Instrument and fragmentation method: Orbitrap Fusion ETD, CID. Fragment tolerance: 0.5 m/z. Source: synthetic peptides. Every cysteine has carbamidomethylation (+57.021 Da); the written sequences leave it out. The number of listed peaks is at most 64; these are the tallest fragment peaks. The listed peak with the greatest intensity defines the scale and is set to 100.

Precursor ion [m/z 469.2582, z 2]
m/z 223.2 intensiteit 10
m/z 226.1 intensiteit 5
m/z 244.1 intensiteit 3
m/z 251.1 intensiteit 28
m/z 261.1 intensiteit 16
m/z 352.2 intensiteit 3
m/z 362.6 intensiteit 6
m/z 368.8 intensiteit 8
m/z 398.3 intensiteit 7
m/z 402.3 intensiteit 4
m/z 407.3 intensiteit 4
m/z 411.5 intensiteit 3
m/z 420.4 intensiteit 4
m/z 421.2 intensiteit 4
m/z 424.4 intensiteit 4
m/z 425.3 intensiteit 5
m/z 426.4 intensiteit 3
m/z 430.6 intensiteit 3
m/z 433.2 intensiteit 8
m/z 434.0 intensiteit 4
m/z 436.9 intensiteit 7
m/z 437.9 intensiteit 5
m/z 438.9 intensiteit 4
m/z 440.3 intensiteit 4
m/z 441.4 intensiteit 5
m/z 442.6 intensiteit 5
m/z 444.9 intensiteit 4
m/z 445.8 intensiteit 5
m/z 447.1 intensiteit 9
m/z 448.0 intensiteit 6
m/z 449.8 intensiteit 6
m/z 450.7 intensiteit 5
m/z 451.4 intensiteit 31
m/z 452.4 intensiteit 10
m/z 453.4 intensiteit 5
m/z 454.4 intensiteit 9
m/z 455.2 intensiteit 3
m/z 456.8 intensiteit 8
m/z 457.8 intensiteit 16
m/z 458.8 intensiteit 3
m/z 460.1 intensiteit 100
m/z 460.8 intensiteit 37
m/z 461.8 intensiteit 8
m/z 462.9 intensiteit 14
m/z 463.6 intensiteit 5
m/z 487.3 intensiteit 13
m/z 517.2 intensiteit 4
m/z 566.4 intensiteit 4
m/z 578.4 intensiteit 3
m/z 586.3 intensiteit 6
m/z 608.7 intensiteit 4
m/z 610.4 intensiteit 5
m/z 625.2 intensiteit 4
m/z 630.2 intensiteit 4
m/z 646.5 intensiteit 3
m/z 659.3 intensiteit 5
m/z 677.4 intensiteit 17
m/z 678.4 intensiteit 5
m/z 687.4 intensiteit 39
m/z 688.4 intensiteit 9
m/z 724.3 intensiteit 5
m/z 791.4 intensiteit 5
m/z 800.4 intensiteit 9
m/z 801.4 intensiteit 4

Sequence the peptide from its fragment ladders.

The 2+ precursor at m/z 469.2582 corresponds to a neutral mass of 936.502 Da.

y ions: C-terminus first, starting mass water plus a proton (19.018):
y2 261.1: +242.1 = maybe E + L/I, or K/Q + N; order not shown
y4 487.3: +226.2 = maybe E + P, or L/I + L/I; order not shown
y5 586.3: +99.0 = V
y6 687.4: +101.1 = T
y7 800.4: +113.0 = L/I
Subtract the last y ion from the whole peptide (MH+): 137.1 = H

b ladder, starting at 1.007 for a proton, read from the N-terminus:
b2 251.1: +250.1 = maybe H + L/I, or S + Y; order not shown
b3 352.2: +101.1 = T
b4 451.4: +99.2 = V
b6 677.4: +226.0 = maybe E + P, or L/I + L/I; order not shown
b7 791.4: +114.0 = N
Going from the last b ion to the whole peptide (MH+ minus water): 128.1 = K/Q

Partial sequence: HLTV{226.0}N(K/Q). Any L could be I.

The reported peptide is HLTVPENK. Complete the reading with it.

226.0 Da is PE, whose residues add up to 226.095.
Whole peptide: calculated 936.503 Da, measured 936.502.

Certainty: very high
Interpreted peaks: 460.1 -> precursor-H2O++, 687.4 -> y6+, 451.4 -> b4+, 251.1 -> b2+, 677.4 -> b6+, 261.1 -> y2+, 487.3 -> y4+, 223.2 -> a2+, 452.4 -> b4+ M+1, 800.4 -> y7+, 688.4 -> y6+ M+1, 433.2 -> b4-H2O+, 586.3 -> y5+, 791.4 -> b7+, 659.3 -> b6-H2O+, 678.4 -> b6+ M+1, 801.4 -> y7+ M+1, 352.2 -> b3+